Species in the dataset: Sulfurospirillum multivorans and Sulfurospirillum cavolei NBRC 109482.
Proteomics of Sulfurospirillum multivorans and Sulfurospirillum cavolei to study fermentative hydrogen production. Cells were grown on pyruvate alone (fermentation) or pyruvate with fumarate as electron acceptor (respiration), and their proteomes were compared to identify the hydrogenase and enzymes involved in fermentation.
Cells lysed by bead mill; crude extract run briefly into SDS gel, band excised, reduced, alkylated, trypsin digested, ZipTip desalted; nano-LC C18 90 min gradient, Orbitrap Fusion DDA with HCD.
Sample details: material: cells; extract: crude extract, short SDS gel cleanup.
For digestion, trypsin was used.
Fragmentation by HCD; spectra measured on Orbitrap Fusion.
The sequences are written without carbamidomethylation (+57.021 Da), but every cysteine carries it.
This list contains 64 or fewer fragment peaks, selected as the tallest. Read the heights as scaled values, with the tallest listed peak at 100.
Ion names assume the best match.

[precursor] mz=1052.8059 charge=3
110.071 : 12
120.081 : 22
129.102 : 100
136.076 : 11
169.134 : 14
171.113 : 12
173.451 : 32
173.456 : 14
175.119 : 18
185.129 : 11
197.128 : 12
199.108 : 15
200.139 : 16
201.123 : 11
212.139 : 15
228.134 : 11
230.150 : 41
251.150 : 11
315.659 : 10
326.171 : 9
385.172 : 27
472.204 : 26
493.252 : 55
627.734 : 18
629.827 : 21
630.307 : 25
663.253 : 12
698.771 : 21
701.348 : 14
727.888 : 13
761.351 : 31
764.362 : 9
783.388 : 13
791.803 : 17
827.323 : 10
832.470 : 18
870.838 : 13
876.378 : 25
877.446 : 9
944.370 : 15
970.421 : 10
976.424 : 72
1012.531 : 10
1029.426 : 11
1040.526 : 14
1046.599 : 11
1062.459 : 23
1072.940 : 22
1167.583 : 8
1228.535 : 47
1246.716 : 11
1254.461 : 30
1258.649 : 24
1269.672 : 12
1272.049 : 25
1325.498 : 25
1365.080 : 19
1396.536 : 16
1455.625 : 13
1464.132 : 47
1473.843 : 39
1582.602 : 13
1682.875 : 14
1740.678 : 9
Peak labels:
175.12: y1
493.25: y4
630.31: y5
315.66: y5++
761.35: y6
876.38: y7
1254.46: y9
627.73: y9++
1325.50: y10
663.25: y10++
1396.54: y11
698.77: y11++
1582.60: y13
791.80: y13++
827.32: y14++
1740.68: y15
870.84: y15++
944.37: y16++
1029.43: y18++
1072.94: y19++
1228.54: y22++
1272.05: y23++
1365.08: y25++
1464.13: y27++
976.42: y27+++
230.15: b2
701.35: b7
1012.53: b10
1269.67: b13
1455.63: y27-NH3++
212.14: b2-H2O
171.11: internal GL
199.11: internal PT
201.12: internal LS
385.17: internal PTGE
472.20: internal PTGES
110.07: imm H
120.08: imm F
Putative peptide: TKPTGESPTLSGLFSAGEAACW[+31.9898]DMHGFNR - fairly confident
Modifications: dioxidation on W22
Molecular formula: C135H202N38O46S2
Calculated monoisotopic mass: 3155.4077 Da
Precursor mass error: -3.7 ppm
Matched intensity: 64%
Cleavages seen: 18 of 28
Protein match: Fumarate reductase flavoprotein subunit (frdA, A0AA86AJI6)
Precursor neutral mass: 3155.396 Da